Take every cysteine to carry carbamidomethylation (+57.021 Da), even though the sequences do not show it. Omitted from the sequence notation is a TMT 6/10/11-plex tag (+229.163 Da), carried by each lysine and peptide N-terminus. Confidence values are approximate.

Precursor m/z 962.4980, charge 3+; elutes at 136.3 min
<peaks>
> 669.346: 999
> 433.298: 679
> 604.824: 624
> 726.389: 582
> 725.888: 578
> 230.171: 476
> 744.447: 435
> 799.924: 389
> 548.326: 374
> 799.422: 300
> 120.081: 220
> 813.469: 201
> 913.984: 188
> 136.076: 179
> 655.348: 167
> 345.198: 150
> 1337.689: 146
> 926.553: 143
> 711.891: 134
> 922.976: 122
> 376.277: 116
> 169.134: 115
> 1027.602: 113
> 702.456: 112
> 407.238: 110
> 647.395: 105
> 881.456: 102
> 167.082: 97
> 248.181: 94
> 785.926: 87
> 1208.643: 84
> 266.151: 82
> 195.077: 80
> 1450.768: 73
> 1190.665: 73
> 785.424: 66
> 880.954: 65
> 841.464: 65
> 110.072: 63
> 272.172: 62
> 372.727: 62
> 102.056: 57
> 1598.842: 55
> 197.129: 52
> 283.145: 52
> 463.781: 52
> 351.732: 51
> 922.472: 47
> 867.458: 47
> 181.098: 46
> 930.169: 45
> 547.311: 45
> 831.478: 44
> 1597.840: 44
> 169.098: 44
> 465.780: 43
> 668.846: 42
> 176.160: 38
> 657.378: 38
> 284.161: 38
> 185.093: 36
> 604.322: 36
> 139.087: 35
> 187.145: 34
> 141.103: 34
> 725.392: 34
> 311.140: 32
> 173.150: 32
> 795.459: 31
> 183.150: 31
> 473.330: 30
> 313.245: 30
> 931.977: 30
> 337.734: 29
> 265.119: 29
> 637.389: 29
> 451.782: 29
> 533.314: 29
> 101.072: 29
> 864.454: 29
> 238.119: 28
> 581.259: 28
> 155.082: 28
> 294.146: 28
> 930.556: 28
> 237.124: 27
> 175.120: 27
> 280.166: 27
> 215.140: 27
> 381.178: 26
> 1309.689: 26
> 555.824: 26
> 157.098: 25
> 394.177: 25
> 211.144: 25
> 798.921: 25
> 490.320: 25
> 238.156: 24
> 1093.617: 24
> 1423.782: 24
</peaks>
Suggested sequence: DKPMYDEIFYTLS[Phospho]PVDGK (98%)
Mods: phosphorylation on S13
Elemental formula: C121[13C]12H205N23[15N]3O40PS
Theoretical neutral mass: 2884.4578 Da
Precursor error: +5.0 ppm
Share of listed intensity explained: 77%
Backbone bonds with an ion: 14 of 17
Neutral mass: 2884.472 Da
Peak annotations:
102.056 imm. E
120.081 imm. F
136.076 imm. Y
169.134 int PV-CO
187.145 int TL-CO
197.129 int PV
215.140 int TL
230.171 whole tag
237.124 int YT-CO
265.119 int YT
266.151 y3-NH3 2+
283.145 int FY-CO
311.140 int FY
345.198 b1
351.732 b2 2+
372.727 y5 2+
376.277 y1
407.238 y6-H3PO4 2+
433.298 y2
463.781 y7-H3PO4 2+
465.780 b4 2+
547.311 b5 2+
548.326 y3
604.824 b6 2+
647.395 y4
669.346 b7 2+
702.456 b2
725.888 b8 2+
726.389 b8 2+ 13C
744.447 y5
799.422 b9 2+
799.924 b9 2+ 13C
813.469 y6-H3PO4
880.954 b10 2+
881.456 b10 2+ 13C
922.472 b11-H2O 2+
926.553 y7-H3PO4
930.556 b4
1027.602 y8-H3PO4
1093.617 b5
1190.665 y9-H3PO4
1208.643 b6
1309.689 a7
1337.689 b7
1450.768 b8
1597.840 b9
1598.842 b9 13C

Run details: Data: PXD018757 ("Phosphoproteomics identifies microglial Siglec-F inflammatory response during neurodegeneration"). Derived from Mus musculus. The sample: method: TMT labelled, phosphopeptide enrichment, LC-MS/MS. Peptides were produced with trypsin as the protease. Peptide fragmentation: HCD.